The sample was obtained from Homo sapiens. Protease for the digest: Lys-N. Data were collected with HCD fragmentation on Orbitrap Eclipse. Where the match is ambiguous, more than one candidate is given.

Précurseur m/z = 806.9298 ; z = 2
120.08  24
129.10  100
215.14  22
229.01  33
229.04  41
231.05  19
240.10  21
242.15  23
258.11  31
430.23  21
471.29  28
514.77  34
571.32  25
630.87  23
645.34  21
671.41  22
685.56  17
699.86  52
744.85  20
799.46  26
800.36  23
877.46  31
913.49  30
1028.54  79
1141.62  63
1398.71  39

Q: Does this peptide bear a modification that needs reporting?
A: No reportable modification.

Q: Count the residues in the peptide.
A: 15 residues.

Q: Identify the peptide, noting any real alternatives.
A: {"KGLATSLQNDLQEVP": "very high"}

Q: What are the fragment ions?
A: b10 at 1028.54, b11 at 1141.62, b13 2+ at 699.86, b10 2+ at 514.77, int(QE) at 258.11, b5 at 471.29, b8 at 799.46, b11 2+ at 571.32, y2 at 215.14, b7 at 671.41, int(QE-H2O) at 240.10

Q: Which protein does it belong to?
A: Spartin (SPART, Q8N0X7), residues 97 to 111.

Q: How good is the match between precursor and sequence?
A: The mass error is -1.1 ppm, as the calculated m/z is 806.9307.

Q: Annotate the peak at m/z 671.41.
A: m/z 671.41 = b7; the first 7 residues (KGLATSL), charge 1+.